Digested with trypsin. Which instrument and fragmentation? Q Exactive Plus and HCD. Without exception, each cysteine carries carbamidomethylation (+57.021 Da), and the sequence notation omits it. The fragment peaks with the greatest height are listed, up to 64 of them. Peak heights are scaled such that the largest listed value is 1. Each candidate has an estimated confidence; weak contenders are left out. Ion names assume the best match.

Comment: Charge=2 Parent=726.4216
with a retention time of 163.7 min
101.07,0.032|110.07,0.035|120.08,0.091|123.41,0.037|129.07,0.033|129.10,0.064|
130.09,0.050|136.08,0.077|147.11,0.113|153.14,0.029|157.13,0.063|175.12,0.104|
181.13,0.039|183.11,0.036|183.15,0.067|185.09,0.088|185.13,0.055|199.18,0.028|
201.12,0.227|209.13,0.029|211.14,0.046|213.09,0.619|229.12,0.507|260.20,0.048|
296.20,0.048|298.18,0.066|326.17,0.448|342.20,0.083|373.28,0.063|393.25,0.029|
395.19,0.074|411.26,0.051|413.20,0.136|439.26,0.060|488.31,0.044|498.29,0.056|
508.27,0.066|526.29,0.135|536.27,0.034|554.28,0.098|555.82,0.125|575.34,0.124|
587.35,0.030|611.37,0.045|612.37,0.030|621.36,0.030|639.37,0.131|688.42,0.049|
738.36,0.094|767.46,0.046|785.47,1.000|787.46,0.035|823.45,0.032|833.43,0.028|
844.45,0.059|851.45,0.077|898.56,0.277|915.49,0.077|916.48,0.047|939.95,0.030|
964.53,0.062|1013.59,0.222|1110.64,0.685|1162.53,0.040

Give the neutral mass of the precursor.
1450.829 Da, where the mass equals 2 times (m/z − 1.00728).

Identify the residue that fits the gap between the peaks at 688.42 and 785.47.
The separation is 97.05, consistent with proline (P) at residue mass 97.05.

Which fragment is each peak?
y1 at 147.11 | y2 at 260.20 | y3 at 373.28 | y4 at 488.31 | y5 at 575.34 | y6 at 688.42 | y7 at 785.47 | y7++ at 393.25 | y8 at 898.56 | y9 at 1013.59 | y10 at 1110.64 | y10++ at 555.82 | y11++ at 612.37 | b2 at 229.12 | b3 at 342.20 | b4 at 439.26 | b5 at 554.28 | b9 at 964.53 | y1-H2O at 129.10 | y1-NH3 at 130.09 | y7-H2O at 767.46 | y9-H2O++ at 498.29 | b5-H2O at 536.27 | a2 at 201.12 | a4 at 411.26 | a5 at 526.29 | internal-LP-CO at 183.15 | internal-PD-CO at 185.09 | internal-LP at 211.14 | internal-PD at 213.09 | internal-PLS at 298.18 | internal-DLP at 326.17 | internal-PLSD at 413.20 | internal-PLSDLL at 639.37

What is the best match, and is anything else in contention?
1. LDLPDLPLSDLLK	high